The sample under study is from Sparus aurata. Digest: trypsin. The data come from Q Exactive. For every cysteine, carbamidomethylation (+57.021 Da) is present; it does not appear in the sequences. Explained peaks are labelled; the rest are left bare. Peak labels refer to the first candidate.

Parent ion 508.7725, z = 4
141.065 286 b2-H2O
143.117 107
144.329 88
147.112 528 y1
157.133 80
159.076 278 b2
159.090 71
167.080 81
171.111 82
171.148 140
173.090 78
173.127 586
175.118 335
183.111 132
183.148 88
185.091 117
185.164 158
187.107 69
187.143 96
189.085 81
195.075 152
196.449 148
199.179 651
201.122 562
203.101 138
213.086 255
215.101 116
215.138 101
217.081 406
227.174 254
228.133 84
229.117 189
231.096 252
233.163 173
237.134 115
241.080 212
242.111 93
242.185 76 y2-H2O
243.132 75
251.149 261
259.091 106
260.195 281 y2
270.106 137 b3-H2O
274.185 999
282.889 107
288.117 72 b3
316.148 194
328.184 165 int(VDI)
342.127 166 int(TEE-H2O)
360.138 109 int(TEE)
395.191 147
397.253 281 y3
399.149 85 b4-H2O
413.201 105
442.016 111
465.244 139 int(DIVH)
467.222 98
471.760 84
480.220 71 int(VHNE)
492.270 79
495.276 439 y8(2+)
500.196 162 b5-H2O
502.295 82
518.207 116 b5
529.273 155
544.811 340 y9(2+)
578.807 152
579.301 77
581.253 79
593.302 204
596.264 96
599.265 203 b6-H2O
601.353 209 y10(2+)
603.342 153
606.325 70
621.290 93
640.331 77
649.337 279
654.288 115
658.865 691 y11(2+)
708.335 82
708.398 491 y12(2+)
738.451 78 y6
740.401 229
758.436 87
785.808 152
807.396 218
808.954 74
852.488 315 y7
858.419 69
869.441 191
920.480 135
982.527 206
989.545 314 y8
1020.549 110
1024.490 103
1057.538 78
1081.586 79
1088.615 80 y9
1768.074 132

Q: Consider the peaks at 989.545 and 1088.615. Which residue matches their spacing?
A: Gap 99.070: valine (V), residue mass 99.068.

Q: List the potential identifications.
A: GTEETVVDIVHNEVIHLK, 99%

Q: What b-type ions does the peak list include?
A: b2, b3 and b5.

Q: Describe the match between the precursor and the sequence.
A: Expected m/z 508.7732; deviation -1.4 ppm.

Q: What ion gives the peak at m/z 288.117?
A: The m/z 288.117 peak is b3, meaning the first 3 residues (GTE), charge 1+.

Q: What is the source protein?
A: Interferon-induced GTP-binding protein Mx (MX1, A0A671ULV6), residues 282 to 299; the same sequence is also encoded elsewhere (other genes: 3).